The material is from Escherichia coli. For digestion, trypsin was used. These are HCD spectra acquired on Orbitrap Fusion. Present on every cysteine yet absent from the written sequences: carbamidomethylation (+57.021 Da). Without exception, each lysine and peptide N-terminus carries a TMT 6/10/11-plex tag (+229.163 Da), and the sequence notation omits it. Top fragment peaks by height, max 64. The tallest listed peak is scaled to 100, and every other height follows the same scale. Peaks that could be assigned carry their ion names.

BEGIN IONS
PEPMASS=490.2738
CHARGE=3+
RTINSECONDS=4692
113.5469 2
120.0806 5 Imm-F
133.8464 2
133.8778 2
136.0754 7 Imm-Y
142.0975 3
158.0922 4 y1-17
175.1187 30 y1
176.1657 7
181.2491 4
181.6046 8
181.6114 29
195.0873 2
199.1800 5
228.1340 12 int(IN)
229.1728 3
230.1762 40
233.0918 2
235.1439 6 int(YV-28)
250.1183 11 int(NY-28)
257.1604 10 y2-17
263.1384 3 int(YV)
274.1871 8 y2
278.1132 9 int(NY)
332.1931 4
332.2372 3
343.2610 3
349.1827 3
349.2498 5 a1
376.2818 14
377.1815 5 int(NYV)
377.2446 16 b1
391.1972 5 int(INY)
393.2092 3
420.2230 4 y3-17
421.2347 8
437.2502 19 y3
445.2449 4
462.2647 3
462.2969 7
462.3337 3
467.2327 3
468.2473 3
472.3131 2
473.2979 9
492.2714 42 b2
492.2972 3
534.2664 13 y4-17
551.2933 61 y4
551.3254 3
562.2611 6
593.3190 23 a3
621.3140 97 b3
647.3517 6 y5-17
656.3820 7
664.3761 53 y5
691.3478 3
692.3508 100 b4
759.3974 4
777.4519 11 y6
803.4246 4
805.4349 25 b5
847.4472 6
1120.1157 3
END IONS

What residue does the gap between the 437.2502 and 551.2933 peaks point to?
The gap equals 114.0431 and corresponds to asparagine (N), which has a residue mass of 114.0429.

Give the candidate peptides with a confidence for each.
FDEAIINYVR
How sure: 99%

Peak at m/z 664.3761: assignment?
At m/z 664.3761: y5, corresponding to the last 5 residues (INYVR), charge 1+.

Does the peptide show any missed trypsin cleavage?
Missed sites: 0.

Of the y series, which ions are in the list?
y1, y2, y3, y4, y5 and y6.